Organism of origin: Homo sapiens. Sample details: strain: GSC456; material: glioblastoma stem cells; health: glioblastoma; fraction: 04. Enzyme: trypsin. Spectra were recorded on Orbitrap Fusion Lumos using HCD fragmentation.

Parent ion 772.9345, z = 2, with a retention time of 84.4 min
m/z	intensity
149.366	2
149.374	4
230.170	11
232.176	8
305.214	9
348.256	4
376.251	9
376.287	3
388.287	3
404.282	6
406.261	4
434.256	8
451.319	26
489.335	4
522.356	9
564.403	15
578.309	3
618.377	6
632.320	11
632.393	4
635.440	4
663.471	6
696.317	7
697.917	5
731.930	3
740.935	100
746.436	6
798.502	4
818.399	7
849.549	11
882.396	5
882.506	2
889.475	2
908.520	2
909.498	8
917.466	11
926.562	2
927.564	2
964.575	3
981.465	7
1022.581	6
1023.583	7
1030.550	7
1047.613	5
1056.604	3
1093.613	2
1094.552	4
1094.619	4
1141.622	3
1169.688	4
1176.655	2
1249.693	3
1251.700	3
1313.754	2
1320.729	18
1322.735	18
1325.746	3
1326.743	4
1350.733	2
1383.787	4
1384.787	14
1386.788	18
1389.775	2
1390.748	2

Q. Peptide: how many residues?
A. 7 residues in total.

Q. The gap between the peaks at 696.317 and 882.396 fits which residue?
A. Peak-to-peak difference 186.079; matches tryptophan (W), residue mass 186.079.

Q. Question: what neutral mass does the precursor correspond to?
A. 1543.854 Da, obtained as 2 × (m/z − 1.00728).

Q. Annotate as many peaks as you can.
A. 740.935 (precursor-CH4SO^2+), 451.319 (y1), 564.403 (y2), 849.549 (y4), 632.320 (b3-CH4SO), 917.466 (b5-CH4SO), 305.214 (cleaved tag), 434.256 (b1), 981.465 (b5), 696.317 (b3), 1030.550 (b6-CH4SO), 818.399 (b4-CH4SO), 663.471 (y3), 882.396 (b4), 1047.613 (y6-CH4SO), 1094.552 (b6), 406.261 (a1), 964.575 (y5)

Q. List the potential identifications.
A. (+304.21)-EM(+15.99)DWVLK(+304.21) 0.99